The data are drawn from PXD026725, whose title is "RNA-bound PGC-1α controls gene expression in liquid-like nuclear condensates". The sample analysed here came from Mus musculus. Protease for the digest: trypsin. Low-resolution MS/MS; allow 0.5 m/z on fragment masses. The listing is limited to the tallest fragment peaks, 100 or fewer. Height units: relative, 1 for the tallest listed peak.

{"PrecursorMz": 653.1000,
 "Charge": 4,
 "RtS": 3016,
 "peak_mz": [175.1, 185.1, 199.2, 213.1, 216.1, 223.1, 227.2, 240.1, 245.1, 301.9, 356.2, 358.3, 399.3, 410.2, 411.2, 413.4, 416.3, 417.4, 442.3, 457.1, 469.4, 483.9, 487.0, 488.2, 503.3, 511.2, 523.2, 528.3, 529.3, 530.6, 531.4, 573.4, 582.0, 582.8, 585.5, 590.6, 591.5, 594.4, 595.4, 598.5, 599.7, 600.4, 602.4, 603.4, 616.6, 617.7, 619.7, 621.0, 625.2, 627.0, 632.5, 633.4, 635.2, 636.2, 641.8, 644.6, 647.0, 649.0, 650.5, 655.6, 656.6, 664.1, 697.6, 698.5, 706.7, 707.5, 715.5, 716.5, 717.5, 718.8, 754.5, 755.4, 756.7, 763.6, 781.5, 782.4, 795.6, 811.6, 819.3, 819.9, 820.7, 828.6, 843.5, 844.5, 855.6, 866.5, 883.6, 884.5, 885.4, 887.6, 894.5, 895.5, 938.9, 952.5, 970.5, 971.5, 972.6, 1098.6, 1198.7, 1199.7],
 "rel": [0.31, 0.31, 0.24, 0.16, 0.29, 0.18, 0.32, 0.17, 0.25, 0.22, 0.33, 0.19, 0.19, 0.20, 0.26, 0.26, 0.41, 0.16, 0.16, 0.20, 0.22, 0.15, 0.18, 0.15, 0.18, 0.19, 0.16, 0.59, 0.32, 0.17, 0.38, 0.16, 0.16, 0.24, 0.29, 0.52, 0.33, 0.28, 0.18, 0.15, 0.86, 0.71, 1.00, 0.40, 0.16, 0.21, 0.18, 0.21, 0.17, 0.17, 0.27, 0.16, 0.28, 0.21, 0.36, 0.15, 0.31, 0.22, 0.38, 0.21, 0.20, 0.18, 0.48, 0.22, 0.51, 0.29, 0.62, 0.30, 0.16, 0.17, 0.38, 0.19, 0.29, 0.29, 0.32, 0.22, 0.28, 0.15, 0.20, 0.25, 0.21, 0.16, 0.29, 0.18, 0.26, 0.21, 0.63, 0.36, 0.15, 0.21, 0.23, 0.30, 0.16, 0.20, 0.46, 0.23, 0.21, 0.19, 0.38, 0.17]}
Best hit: (ac)-AQTVQNVTLSLTLPITC(cam)HIC(cam)LGK (0.90)
Calculated mass: 2608.3717 Da | Mass error: -0.3 ppm | Intensity explained: 16% | Backbone bonds with an ion: 7 of 22 | Protein: ORC ubiquitin ligase 1 (Obi1, Q8K2Y0) | Organism: Mus musculus | Precursor neutral mass: 2608.371 Da
What each peak is:
| m/z | ion |
|---|---|
| 599.7 | b11^2 |
| 590.6 | y5 |
| 706.7 | b13^2 |
| 697.6 | b13-H2O^2 |
| 1198.7 | y10 |
| 763.6 | y13^2 |
| 649.0 | prec-H2O^4 |
| 866.5 | b8-H2O |
| 887.6 | y7 |
| 1199.7 | y10 iso1 |
| 573.4 | y5-NH3 |
| 442.3 | b4 |
| 811.6 | b15^2 |